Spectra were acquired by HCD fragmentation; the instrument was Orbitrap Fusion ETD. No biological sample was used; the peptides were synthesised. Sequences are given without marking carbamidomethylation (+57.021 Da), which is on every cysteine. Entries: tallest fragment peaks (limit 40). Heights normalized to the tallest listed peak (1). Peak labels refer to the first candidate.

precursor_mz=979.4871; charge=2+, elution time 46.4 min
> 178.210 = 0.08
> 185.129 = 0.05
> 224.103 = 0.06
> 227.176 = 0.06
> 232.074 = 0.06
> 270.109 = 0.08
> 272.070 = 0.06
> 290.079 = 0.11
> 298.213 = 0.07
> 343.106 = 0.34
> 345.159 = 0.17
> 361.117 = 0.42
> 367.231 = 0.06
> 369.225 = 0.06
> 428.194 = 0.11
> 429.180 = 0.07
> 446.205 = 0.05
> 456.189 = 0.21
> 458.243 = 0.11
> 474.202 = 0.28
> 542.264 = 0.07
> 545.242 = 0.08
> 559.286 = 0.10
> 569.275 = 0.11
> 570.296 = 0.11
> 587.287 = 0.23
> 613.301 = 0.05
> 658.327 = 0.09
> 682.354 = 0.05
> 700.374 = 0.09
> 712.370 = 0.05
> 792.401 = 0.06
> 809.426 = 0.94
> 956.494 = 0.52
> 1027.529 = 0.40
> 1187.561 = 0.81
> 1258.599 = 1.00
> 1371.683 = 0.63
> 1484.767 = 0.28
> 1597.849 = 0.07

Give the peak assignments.
369.225 is y3 | 570.296 is y6 | 712.370 is y8 | 809.426 is y9 | 956.494 is y10 | 1027.529 is y11 | 1187.561 is y12 | 1258.599 is y13 | 1371.683 is y14 | 1484.767 is y15 | 1597.849 is y16 | 290.079 is b2 | 361.117 is b3 | 474.202 is b4 | 587.287 is b5 | 700.374 is b6 | 792.401 is y9-17 | 272.070 is b2-18 | 343.106 is b3-18 | 456.189 is b4-18 | 569.275 is b5-18 | 682.354 is b6-18 | 446.205 is a4 | 559.286 is a5 | 185.129 is internal-AL | 227.176 is internal-LL | 232.074 is internal-CA | 298.213 is internal-ALL | 345.159 is internal-CAL | 458.243 is internal-CALL

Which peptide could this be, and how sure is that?
1) ECALLLACAFPAAGSGPPR, 99%

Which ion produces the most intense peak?
Ion y13 is the peak at m/z 1258.599: the last 13 residues (ACAFPAAGSGPPR), charge 1+.